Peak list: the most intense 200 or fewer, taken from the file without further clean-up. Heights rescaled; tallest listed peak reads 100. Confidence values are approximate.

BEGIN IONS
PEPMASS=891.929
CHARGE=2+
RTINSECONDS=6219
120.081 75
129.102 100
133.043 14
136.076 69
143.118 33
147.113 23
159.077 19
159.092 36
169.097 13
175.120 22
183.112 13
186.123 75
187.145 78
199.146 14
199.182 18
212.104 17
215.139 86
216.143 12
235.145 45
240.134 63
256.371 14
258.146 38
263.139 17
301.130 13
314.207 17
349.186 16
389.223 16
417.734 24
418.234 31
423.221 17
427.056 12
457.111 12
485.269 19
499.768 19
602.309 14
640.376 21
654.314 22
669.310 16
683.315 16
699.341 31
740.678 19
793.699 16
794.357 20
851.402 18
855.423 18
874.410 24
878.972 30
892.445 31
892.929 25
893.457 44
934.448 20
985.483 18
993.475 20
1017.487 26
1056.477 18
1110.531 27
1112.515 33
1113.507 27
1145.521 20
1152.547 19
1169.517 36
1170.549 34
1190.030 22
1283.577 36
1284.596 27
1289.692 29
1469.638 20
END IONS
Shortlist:
  TIVWNGPC(cam)GVFEFEK [99%]
Intensity explained: 37%
Backbone bonds with an ion: 9 of 14
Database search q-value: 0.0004
Peak labels: 120.081 = Imm-F; 129.102 = y1-H2O; 133.043 = Imm-C(cam); 147.113 = y1; 159.092 = Imm-W; 187.145 = a2; 215.139 = b2; 216.143 = b2 isotope; 258.146 = y2-H2O; 314.207 = b3; 423.221 = y3; 654.314 = b6-NH3; 699.341 = y5; 855.423 = y7; 1112.515 = y9; 1169.517 = y10; 1283.577 = y11; 1469.638 = y12

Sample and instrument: The enzyme used for digestion was trypsin. Acquisition instrument: Q Exactive HF.